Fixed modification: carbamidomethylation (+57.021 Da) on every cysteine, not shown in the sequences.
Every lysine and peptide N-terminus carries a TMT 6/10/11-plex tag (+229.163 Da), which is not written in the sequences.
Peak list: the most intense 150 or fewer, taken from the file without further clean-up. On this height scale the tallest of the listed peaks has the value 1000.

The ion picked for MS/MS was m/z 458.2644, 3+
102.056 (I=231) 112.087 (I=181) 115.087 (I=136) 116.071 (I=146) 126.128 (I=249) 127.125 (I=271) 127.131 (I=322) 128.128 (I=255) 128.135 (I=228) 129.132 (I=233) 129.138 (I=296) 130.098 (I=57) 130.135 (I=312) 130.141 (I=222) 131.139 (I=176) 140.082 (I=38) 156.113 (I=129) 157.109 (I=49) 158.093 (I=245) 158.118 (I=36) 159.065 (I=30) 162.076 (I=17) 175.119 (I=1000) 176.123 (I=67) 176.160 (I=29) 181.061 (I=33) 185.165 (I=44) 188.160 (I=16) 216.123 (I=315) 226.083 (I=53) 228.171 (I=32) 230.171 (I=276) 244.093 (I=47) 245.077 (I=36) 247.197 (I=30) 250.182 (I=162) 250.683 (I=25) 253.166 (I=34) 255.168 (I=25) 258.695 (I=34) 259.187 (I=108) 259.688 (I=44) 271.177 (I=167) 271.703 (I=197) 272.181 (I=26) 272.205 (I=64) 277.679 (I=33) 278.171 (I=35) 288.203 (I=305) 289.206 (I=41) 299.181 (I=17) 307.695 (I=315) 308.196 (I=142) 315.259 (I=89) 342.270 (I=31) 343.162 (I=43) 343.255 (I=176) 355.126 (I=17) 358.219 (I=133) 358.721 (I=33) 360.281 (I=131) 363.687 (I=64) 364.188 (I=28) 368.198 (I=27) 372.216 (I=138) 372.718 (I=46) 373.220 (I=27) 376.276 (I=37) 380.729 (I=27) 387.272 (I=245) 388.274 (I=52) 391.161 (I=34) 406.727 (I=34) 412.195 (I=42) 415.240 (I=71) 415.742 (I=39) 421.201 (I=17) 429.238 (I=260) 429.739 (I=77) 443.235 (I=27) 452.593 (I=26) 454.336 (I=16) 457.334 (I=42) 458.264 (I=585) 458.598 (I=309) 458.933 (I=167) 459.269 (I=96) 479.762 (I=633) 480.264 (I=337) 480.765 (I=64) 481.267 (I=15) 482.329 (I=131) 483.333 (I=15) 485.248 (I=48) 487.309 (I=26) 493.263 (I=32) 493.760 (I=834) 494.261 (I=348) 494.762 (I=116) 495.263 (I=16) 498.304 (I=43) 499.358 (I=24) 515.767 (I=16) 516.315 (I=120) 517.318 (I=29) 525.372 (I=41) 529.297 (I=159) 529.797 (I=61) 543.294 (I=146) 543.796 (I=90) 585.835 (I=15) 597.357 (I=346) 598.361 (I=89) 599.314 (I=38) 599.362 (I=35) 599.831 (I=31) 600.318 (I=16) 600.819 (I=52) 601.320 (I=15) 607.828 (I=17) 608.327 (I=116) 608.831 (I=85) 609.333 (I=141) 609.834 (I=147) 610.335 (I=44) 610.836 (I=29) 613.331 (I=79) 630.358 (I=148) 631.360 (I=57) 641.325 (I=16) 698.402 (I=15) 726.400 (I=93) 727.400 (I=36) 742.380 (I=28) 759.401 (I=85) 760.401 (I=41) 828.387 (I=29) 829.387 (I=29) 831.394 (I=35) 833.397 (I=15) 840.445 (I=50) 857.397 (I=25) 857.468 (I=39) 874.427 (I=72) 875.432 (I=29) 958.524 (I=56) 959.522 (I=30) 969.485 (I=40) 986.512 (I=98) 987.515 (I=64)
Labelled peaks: 175.119 = y1+, 288.203 = y2+, 387.272 = y3+, 516.315 = y4+, 630.358 = y5+, 759.401 = y6+, 874.427 = y7+, 515.767 = y8++, 343.255 = b1+, 499.358 = b2+, 250.182 = b2++, 307.695 = b3++, 372.216 = b4++, 857.468 = b5+, 429.238 = b5++, 986.512 = b6+, 493.760 = b6++, 543.294 = b7++, 599.831 = b8++, 157.109 = y1-H2O+, 158.093 = y1-NH3+, 271.177 = y2-NH3+, 498.304 = y4-H2O+, 613.331 = y5-NH3+, 742.380 = y6-NH3+, 857.397 = y7-NH3+, 482.329 = b2-NH3+, 597.357 = b3-NH3+, 299.181 = b3-NH3++, 726.400 = b4-NH3+, 840.445 = b5-NH3+, 969.485 = b6-NH3+, 485.248 = b6-NH3++, 315.259 = a1+, 452.593 = precursor-NH3+++, 458.264 = precursor+++, 226.083 = int EN-H2O, 244.093 = int EN, 245.077 = int DE, 343.162 = int NEV, 102.056 = Imm-E, 112.087 = Imm-R-NH3, 230.171 = cleaved tag, 126.128 = reporter ion, 127.125 = reporter ion, 127.131 = reporter ion, 128.128 = reporter ion, 128.135 = reporter ion, 129.132 = reporter ion, 129.138 = reporter ion, 130.135 = reporter ion, 130.141 = reporter ion, 131.139 = reporter ion, 176.123 = y1+ M+1, 250.683 = b2++ M+1, 272.181 = y2-NH3+ M+1, 289.206 = y2+ M+1, 308.196 = b3++ M+1, 372.718 = b4++ M+1, 373.220 = b4++ M+2, 388.274 = y3+ M+1, 429.739 = b5++ M+1, 458.598 = precursor+++ M+1, 458.933 = precursor+++ M+2, 459.269 = precursor+++ M+3, 483.333 = b2-NH3+ M+1, 494.261 = b6++ M+1, 494.762 = b6++ M+2, 495.263 = b6++ M+3, 517.318 = y4+ M+1, 543.796 = b7++ M+1, 598.361 = b3-NH3+ M+1, 599.362 = b3-NH3+ M+2, 631.360 = y5+ M+1, 727.400 = b4-NH3+ M+1, 760.401 = y6+ M+1, 875.432 = y7+ M+1, 987.515 = b6+ M+1
Putative peptide: LRDENEVLR [near certain, 99%]
Mods: only the fixed ones | Matched intensity: 71% | Cleavages seen: 8 of 8 | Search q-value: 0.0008 | Source protein: Uveal autoantigen with coiled-coil domains and ankyrin repeats (Uaca, Q8CGB3) | Protein positions: 902-910 | Measured neutral mass: 1371.771 Da | Residues the ladder does not order: none

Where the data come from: The sample under study is from Mus musculus. Sample conditions: strain: C57BL/6 background; material: tibialis anterior muscle; health: mixed: healthy and Duchenne muscular dystrophy models; time: 80 weeks of age; multiplexed genotypes: wild type, mdx, mdx52 (3 mice each); fraction: IEF fraction 59. The proteins underwent trypsin digestion. Fragmentation by HCD; spectra measured on Q Exactive.